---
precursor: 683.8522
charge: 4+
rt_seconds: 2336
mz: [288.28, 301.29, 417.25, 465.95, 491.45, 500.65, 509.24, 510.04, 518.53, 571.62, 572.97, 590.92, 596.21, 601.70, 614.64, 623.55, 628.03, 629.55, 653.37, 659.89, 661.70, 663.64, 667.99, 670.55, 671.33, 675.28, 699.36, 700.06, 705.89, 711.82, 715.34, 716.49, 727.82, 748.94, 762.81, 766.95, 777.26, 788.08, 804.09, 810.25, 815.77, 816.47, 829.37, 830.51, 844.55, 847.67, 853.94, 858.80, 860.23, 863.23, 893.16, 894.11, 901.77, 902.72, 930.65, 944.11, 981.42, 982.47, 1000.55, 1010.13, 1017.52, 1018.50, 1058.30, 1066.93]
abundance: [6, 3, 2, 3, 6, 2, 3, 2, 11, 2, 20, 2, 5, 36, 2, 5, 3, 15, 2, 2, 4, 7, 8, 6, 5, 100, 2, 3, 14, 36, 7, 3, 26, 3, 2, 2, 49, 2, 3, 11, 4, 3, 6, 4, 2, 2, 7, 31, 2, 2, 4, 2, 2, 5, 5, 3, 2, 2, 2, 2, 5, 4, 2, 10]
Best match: [TMT6plex]-PLSNAYHELAQVYSTNNPSELR
Probability correct: 99%
Mods: a TMT 6/10/11-plex tag on the N-terminus | Calculated monoisotopic mass: 2731.3768 Da | Precursor mass error: +1.0 ppm | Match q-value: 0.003 | Protein's organism: Homo sapiens | Observed mass: 2731.380 Da | Order not fixed by the main ion series: P1-L9, A10-Q11, P18-E20, L21-R22
Labelled peaks: y2 288.28; y5++ 301.29; y8++ 465.95; y5 601.70; b9++ 628.03; y6 715.34; y6 13C 716.49; b11++ 727.82; b12++ 777.26; y7 829.37; b13++ 858.80; y8 930.65; y9 1017.52; y9 13C 1018.50; b17++ 1066.93

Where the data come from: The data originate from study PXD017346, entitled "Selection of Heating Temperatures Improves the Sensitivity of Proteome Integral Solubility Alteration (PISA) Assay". organism=Homo sapiens. Recorded for this sample: material: cell line lysate. The enzyme used for digestion was trypsin. Instrument: Orbitrap Fusion, CID. Fragment m/z values are accurate only to about 0.5.